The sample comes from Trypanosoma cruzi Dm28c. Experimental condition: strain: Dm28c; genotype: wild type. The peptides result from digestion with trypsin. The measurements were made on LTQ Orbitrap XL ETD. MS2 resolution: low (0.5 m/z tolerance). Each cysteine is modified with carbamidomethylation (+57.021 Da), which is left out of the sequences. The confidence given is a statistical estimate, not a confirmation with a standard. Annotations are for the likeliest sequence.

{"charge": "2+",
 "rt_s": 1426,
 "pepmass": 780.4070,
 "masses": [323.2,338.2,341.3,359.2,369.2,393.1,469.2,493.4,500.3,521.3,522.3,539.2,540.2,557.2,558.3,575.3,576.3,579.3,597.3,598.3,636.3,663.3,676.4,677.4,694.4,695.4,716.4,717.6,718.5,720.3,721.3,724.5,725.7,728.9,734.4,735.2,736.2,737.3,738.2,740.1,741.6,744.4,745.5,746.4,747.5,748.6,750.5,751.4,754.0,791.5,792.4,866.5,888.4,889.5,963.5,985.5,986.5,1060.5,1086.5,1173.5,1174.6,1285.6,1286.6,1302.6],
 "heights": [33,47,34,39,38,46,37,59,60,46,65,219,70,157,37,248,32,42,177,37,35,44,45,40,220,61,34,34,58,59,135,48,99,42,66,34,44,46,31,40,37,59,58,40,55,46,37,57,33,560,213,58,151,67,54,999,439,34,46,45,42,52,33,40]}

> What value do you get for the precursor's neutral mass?
By the relation M = (m/z − 1.00728) × 2, M is 1558.799 Da.

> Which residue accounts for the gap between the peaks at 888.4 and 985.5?
The spacing of 97.1 matches proline (P), whose residue mass is 97.1.

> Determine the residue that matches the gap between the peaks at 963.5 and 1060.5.
The separation is 97.0, consistent with proline (P) at residue mass 97.1.

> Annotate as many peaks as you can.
[(500.3, "y4"), (597.3, "y5 +P"), (694.4, "y6 +P"), (791.5, "y7 +P"), (888.4, "y8 +P"), (985.5, "y9 +P"), (1086.5, "y10 +T"), (1302.6, "y12 +ES"), (716.4, "y13++ +E"), (575.3, "b5"), (866.5, "b8 +PPP"), (963.5, "b9 +P"), (1060.5, "b10 +P"), (676.4, "y6-H2O"), (369.2, "b3-H2O"), (557.2, "b5-H2O"), (751.4, "b7-H2O"), (359.2, "a3"), (576.3, "b5 isotope"), (598.3, "y5 isotope"), (695.4, "y6 isotope"), (792.4, "y7 isotope"), (889.5, "y8 isotope"), (986.5, "y9 isotope")]

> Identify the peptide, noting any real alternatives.
KEESTPPPPPPQQK
Estimated confidence: confident, 99%
Alternatives: none

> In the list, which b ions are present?
b5, b8, b9 and b10.

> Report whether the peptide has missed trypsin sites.
1, namely after K1.

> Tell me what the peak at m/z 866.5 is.
Peak at m/z 866.5, assigned b8: the first 8 residues (KEESTPPP), charge 1+.